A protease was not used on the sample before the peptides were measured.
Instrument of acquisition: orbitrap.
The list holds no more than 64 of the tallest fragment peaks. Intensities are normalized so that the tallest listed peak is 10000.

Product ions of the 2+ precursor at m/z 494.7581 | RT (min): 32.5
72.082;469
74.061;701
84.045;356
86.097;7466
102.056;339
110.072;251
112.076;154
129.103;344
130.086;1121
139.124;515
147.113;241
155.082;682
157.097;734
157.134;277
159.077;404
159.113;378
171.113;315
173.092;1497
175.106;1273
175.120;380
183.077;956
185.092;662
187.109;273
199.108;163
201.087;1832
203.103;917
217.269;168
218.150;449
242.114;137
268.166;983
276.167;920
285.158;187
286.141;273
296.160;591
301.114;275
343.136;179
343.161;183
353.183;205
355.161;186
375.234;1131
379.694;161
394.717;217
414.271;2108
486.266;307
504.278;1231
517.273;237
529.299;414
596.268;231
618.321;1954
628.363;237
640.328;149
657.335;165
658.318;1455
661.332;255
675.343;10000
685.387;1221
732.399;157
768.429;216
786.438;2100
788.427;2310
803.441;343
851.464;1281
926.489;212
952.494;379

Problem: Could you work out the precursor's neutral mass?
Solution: 987.502 Da, the result of (m/z minus 1.00728) times 2.

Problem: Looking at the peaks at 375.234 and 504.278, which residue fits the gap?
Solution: The step is 129.044; glutamate (E) has residue mass 129.043 and matches it.

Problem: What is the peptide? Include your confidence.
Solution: EAIGNEVTR, high

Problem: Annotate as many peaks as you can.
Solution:
y6	675.34
imm L/I	86.10
y7	788.43
y5	618.32
b2	201.09
a2	173.09
y6-NH3	658.32
y4	504.28
y3	375.23
b2-H2O	183.08
y2	276.17
imm T	74.06
b3-H2O	296.16
imm V	72.08
y1	175.12
imm E-H2O	84.05
a1	102.06
internal IG	171.11
y4-H2O	486.27
internal GNE	301.11
b6-H2O	596.27
y7(2+)	394.72
b4-H2O	353.18
internal IGN	285.16
internal NEV	343.16
y6-H2O	657.34
Apparently also in the isolation window: TTTGVDPVAK (2+), giving y1 147.11, b2 203.10, y2 218.15, y4 414.27, y5 529.30, y6 628.36, y7 685.39, y8 786.44